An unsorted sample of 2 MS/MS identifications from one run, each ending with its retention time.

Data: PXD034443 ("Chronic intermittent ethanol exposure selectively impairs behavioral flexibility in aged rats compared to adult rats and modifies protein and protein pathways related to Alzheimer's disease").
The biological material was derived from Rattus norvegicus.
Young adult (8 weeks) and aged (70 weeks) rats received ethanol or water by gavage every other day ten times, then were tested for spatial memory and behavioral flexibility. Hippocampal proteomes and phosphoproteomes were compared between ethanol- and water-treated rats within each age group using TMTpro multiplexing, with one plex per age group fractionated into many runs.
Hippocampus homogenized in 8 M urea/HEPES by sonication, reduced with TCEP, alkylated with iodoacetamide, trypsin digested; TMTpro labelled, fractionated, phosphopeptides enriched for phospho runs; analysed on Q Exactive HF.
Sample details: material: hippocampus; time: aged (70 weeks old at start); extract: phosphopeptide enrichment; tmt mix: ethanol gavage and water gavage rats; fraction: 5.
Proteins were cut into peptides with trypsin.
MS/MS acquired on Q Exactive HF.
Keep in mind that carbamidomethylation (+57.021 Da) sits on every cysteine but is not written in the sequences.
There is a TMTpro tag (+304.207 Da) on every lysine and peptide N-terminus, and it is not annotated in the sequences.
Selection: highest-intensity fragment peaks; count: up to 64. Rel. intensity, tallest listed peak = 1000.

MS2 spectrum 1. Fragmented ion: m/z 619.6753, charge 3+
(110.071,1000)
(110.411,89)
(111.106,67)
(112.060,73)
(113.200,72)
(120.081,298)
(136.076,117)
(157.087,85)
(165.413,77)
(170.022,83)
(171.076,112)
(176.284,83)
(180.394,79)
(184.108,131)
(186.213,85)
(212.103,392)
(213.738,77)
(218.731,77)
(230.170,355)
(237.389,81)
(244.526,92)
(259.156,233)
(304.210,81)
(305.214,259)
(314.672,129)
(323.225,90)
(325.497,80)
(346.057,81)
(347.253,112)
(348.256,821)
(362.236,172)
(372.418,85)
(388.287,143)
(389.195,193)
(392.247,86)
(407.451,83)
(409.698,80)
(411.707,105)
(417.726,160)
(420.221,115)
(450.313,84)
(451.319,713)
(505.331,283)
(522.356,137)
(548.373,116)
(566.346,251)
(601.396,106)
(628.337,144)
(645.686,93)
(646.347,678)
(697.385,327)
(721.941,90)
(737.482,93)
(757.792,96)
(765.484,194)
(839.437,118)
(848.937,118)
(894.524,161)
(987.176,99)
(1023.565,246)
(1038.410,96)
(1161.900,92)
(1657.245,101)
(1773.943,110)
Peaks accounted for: imm H 110.071, imm F 120.081, whole tag 305.214, b1 392.247, y4++ 417.726, y1 451.319, b2 505.331, y2 566.346, y3 697.385, a4 737.482, b4 765.484, b5 894.524, b6 1023.565
ID: SIIFEEHMDK (0.99)
RT: 78.7 min

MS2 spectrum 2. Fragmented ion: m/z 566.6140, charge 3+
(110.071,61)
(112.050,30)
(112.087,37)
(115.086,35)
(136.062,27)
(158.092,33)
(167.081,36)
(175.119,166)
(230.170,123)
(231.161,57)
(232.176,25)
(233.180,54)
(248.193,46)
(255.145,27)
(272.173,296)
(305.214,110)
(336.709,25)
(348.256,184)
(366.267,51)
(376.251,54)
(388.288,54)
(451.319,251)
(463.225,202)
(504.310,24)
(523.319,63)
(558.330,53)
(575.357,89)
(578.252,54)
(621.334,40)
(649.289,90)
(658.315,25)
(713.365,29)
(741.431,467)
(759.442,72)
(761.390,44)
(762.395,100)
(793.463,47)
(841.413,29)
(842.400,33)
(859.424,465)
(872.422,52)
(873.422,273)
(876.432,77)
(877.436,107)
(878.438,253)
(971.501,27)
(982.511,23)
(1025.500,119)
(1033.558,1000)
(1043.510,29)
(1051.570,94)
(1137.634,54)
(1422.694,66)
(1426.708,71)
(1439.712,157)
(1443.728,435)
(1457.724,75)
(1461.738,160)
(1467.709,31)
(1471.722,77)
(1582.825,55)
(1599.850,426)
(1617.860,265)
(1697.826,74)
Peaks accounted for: imm R-NH3 112.087, y1-NH3 158.092, y1 175.119, b1++ 231.161, whole tag 305.214, b3++ 336.709, y4 463.225, b2-NH3 558.330, b2 575.357, y5 578.252, y6 649.289, b4-H3PO4 741.431, y8-H2O 841.413, y8-NH3 842.400, y8 859.424, y10-H3PO4 1025.500, b8-H3PO4 1137.634, parent 1697.826
ID: RNPS(+79.97)PLADSSNR (0.99)
RT: 33.7 min